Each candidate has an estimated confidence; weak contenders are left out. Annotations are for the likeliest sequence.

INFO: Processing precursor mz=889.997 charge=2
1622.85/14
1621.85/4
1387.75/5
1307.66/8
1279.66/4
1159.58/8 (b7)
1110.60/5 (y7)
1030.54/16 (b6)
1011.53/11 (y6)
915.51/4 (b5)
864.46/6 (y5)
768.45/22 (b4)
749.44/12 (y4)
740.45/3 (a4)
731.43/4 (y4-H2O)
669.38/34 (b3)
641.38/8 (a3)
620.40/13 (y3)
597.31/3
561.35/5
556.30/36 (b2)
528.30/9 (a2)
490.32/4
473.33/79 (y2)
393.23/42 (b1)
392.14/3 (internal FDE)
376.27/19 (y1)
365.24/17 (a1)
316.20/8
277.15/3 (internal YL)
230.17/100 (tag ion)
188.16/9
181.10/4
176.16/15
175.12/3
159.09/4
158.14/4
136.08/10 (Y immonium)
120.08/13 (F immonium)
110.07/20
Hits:
1. [TMT6plex]-YYLVFDEFPK[TMT6plex] (90%)
Chemical formula: C83[13C]8H129N13[15N]2O21 | Theoretical neutral mass: 1777.9697 Da | Intensity explained: 81% | From protein: Acyl-CoA synthetase (NEMVEDRAFT_v1g209785, A7SBP2) | Protein positions: 524-533 | Organism: Nematostella vectensis | Order not fixed by the main ion series: none

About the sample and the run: The sample was sourced from Nematostella vectensis. Conditions of this sample: material: decellularized mesoglea (extracellular matrix). Proteins were proteolysed with trypsin. Data acquired on Q Exactive.